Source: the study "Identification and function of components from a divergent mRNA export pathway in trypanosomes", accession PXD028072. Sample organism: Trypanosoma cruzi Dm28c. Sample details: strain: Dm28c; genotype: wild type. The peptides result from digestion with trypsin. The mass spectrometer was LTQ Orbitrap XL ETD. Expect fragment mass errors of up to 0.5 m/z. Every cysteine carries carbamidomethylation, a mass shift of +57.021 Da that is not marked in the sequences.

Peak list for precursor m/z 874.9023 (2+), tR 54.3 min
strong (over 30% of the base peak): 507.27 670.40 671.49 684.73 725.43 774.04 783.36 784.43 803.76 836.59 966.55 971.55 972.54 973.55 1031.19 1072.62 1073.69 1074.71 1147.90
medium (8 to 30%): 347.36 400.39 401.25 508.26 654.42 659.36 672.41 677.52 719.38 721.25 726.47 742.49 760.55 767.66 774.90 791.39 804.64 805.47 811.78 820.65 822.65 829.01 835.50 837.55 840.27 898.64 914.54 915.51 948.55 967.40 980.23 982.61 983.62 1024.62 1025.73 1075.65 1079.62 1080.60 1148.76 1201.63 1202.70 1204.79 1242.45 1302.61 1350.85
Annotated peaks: 347.36 (y3 +TAR), 507.27 (y4 +C), 670.40 (y5 +Y), 914.54 (y7 +ML), 971.55 (y8 +G), 1072.62 (y9 +T), 1201.63 (y10 +E), 1302.61 (y11 +T), 677.52 (b6), 835.50 (b8 +TG), 966.55 (b9 +M), 1079.62 (b10 +L), 659.36 (b6-18), 948.55 (b9-18), 508.26 (y4 iso1), 671.49 (y5 iso1), 967.40 (b9 iso1), 1073.69 (y9 iso1), 1202.70 (y10 iso1)
Best hit: IAFDTETGMLYCTAR
Assignment confidence: 99%
Lower-ranked matches: n/a
Calculated monoisotopic mass: 1747.7909 Da | Share of listed intensity explained: 37% | Bond coverage: 9 of 14 | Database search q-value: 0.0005 | Observed mass: 1747.790 Da | Order taken from the database: I1-D4, T13-R15